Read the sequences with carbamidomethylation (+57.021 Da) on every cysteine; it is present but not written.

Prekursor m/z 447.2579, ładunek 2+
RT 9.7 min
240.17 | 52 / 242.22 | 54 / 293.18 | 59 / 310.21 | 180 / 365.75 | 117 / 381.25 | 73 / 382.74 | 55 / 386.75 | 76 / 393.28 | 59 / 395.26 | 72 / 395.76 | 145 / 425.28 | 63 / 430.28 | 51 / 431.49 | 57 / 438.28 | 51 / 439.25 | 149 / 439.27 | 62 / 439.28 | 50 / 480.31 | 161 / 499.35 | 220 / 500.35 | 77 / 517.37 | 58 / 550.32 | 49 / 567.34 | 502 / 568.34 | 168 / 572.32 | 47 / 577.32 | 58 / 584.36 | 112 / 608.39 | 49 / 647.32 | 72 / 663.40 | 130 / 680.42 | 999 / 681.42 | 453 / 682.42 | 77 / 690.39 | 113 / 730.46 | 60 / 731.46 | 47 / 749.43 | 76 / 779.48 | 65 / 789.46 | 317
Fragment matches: y3 +EKY 439.25, y4 +K 567.34, y5 +I 680.42, y6 +V 779.48, b5 584.36, y2-NH3 293.18, y4-NH3 550.32, y5-NH3 663.40, y2 or b3-NH3 310.21, y4 iso1 568.34, y5 iso1 681.42
Match: NVIKEKY
Confidence: almost certain
Modifications: none
Theoretical neutral mass: 892.5018 Da
Mass error: -0.6 ppm
Matched intensity: 54%
Bond coverage: 5 of 6
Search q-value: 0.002
Taxon: Homo sapiens
Measured neutral mass: 892.501 Da
Order not fixed by the main ion series: K6-Y7

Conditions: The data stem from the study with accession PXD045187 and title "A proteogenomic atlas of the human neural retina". Taxonomy: Homo sapiens. Recorded for this sample: material: neural retina; clinical group: healthy (no visual impairment). Proteins were cut into peptides with chymotrypsin. Instrument | timsTOF Pro 2. Fragment m/z values are accurate only to about 0.5.